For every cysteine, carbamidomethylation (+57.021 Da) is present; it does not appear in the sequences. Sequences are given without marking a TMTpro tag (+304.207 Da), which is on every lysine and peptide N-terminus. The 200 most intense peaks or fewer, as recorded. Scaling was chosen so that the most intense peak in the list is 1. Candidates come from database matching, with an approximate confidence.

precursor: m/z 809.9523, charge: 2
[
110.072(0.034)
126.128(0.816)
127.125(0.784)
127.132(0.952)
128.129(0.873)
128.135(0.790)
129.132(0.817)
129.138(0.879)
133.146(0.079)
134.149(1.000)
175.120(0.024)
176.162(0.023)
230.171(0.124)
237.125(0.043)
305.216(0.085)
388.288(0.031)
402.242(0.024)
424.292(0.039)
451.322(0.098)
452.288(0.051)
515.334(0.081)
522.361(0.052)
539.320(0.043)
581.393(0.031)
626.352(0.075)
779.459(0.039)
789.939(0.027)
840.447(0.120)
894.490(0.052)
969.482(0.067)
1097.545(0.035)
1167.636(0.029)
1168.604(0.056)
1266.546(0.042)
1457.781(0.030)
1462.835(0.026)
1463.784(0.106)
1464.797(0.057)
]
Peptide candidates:
  FSSVDEQAK 99%
Mods: only the fixed ones | Elemental formula: C59[13C]14H117N13[15N]4O23 | Theoretical neutral mass: 1617.8859 Da | Backbone bonds with an ion: 8 of 8 | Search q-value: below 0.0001 | Order not fixed by the main ion series: none
Fragment annotation:
ion	m/z
reporter	126.128
reporter	127.125
reporter	127.132
reporter	128.129
reporter	128.135
reporter	129.132
reporter	129.138
reporter	133.146
reporter	134.149
intact tag	305.216
a1+	424.292
y1+	451.322
b1+	452.288
y2+	522.361
b2+	539.320
b3+	626.352
y4+	779.459
b5+	840.447
y5+	894.490
b6+	969.482
b7+	1097.545
y8+	1167.636
b8+	1168.604

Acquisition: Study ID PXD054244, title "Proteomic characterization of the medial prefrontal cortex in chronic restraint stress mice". Derived from Mus musculus. Conditions of this sample: material: medial prefrontal cortex. The digestion used trypsin. Run on Orbitrap Fusion Lumos.